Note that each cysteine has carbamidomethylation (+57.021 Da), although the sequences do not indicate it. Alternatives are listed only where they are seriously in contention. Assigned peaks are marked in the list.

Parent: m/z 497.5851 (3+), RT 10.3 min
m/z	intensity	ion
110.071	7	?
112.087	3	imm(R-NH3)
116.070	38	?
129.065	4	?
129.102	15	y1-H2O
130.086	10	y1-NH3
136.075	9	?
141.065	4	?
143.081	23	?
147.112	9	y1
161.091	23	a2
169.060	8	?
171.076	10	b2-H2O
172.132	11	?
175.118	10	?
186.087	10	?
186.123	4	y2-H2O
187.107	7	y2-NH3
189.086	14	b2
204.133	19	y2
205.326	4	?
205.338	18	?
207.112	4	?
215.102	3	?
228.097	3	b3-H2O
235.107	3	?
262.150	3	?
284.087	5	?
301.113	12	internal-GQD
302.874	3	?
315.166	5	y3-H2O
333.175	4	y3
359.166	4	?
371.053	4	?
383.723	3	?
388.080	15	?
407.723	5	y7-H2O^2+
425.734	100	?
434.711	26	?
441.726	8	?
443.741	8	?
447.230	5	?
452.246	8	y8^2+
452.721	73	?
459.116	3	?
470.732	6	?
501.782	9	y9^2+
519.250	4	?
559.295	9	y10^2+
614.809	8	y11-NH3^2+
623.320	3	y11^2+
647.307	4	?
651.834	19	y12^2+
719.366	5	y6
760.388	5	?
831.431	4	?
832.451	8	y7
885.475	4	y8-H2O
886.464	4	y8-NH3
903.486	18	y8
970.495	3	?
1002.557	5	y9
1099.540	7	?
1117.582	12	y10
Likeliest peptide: STGQDVALRTEEGK - 99%
Modified residues: none; Formula: C60H103N19O25; Intensity explained: 36%; Organism: Mus musculus; Measured neutral mass: 1489.733 Da; Stretches of unproven order: S1-T2, R9-E11

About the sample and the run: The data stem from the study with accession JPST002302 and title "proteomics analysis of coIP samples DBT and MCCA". Sample from Mus musculus. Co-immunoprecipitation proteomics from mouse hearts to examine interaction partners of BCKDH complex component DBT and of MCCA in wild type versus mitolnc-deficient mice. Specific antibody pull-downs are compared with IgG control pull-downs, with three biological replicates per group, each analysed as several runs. Conditions of this sample: genotype: wild type; treatment: anti-DBT antibody pull-down. Peptides were generated by digestion with trypsin. Run on Q Exactive, fragmented with HCD.